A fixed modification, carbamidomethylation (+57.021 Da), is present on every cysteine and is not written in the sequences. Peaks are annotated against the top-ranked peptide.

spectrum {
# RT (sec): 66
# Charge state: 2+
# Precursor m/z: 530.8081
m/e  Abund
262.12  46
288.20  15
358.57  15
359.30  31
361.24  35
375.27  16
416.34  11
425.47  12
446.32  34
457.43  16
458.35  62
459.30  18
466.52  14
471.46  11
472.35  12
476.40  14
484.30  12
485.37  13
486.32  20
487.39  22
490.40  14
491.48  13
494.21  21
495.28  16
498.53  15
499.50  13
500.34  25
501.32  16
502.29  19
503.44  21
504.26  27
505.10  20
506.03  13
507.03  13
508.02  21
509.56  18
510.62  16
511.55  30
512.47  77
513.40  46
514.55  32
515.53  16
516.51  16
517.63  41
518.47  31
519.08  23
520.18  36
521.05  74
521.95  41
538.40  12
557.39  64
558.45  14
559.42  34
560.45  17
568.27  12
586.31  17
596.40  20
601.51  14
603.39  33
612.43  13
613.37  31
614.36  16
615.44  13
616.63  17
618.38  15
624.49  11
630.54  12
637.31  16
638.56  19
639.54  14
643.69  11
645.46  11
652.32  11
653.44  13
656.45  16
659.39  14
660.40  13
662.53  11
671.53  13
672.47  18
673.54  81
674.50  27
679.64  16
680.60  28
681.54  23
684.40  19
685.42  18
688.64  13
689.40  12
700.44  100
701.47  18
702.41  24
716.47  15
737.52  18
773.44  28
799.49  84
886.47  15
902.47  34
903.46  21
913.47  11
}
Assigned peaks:
| m/z | ion |
|---|---|
| 262.12 | b2 |
| 288.20 | y2 |
| 359.30 | y3 |
| 361.24 | b3 |
| 458.35 | y4 |
| 459.30 | y4 isotope |
| 504.26 | b4 |
| 557.39 | y5 |
| 558.45 | y5 isotope |
| 586.31 | b5-17 |
| 603.39 | b5 |
| 684.40 | b6-18 |
| 700.44 | y6 |
| 701.47 | y6 isotope |
| 702.41 | b6 |
| 773.44 | b7 |
| 799.49 | y7 |
| 886.47 | b8 |
| 913.47 | y8 |
Putative peptide: FNVE(+14.02)VVAIR
Assignment confidence: probable, 90%
Not ruled out: nothing close
Mods: methylation on E4
Elemental formula: C49H81N13O13
Calculated mass: 1059.6077 Da
Intensity explained: 28%
Order not fixed by the main ion series: none

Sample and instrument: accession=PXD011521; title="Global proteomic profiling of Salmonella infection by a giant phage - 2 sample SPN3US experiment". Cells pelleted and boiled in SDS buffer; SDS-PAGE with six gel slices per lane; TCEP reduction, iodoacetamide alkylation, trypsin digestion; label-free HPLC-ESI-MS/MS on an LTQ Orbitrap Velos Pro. Proteins were proteolysed with trypsin. Instrument used: LTQ Orbitrap Velos. MS2 resolution: low (0.5 m/z tolerance).